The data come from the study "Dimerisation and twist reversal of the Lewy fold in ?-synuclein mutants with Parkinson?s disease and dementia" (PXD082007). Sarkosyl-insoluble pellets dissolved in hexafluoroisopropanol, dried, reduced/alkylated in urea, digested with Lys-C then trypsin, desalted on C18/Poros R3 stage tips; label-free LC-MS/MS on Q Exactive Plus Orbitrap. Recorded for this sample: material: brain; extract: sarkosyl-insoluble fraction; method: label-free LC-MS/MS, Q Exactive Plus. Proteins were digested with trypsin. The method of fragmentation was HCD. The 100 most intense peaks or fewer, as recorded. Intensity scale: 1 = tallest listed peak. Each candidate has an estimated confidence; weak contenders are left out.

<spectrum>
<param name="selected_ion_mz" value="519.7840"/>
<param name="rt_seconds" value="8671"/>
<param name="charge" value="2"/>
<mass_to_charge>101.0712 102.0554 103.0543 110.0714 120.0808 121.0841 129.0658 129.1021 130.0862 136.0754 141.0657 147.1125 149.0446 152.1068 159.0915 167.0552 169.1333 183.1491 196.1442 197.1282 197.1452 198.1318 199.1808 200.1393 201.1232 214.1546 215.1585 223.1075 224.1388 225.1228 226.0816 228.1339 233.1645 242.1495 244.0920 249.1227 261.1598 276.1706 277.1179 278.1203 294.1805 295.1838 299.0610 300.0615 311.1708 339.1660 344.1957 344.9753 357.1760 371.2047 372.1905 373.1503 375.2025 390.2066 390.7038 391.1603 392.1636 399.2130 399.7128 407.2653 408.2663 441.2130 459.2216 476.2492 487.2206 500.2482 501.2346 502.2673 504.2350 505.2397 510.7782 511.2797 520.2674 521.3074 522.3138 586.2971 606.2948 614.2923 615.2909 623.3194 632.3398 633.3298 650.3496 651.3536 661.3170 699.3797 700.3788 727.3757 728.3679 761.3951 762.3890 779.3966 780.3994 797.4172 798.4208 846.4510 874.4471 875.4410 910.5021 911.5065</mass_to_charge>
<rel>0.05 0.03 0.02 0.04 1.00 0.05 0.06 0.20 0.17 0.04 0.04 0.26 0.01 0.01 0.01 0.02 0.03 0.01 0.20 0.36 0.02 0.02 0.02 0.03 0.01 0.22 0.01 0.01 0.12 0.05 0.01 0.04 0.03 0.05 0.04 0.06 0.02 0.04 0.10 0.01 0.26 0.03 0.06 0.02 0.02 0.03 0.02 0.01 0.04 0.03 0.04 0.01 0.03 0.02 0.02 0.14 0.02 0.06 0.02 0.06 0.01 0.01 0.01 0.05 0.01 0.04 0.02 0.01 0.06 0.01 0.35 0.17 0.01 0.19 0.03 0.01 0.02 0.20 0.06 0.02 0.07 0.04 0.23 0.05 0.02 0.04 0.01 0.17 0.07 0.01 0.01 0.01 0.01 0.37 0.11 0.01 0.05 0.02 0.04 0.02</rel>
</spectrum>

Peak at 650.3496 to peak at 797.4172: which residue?
It works out to 147.0676, which fits phenylalanine (F) (residue mass 147.0684).

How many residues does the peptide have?
Its length is 8 residues.

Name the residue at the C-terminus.
Residue: lysine (K).

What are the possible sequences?
QLFENLFK
Confidence: 99%
Runners-up: none

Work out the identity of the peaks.
- 120.08: imm. F
- 797.42: y6
- 510.78: precursor-H2O 2+
- 294.18: y2
- 147.11: y1
- 650.35: y5
- 214.15: a2
- 614.29: b5-H2O
- 129.10: y1-H2O
- 130.09: y1-NH3
- 727.38: b6-H2O
- 511.28: precursor-H2O 2+ 13C
- 391.16: internal-FEN
- 224.14: b2-H2O
- 798.42: y6 13C
- 277.12: internal-FE
- 632.34: y5-H2O
- 399.21: y6 2+
- 249.12: internal-FE-CO
- 615.29: b5-H2O 13C
- 407.27: y3
- 121.08: imm. F 13C
- 651.35: y5 13C
- 101.07: a1
- 225.12: b2-NH3
- 242.15: b2
- 874.45: b7-H2O
- 244.09: internal-EN
- 357.18: internal-ENL
- 500.25: b4-H2O
- 276.17: y2-H2O
- 228.13: internal-NL
- 372.19: b3-NH3
- 910.50: y7
- 339.17: internal-ENL-H2O
- 295.18: y2 13C
- 371.20: b3-H2O
- 102.06: imm. E
- 375.20: internal-NLF
- 200.14: internal-NL-CO
- 390.21: y6-H2O 2+
- 399.71: y6 2+ 13C
- 392.16: internal-FEN 13C
- 911.51: y7 13C
- 261.16: y4 2+
- 501.23: b4-NH3
- 278.12: internal-FE 13C
- 215.16: a2 13C
- 226.08: internal-EN-H2O
- 408.27: y3 13C
- 373.15: internal-FEN-H2O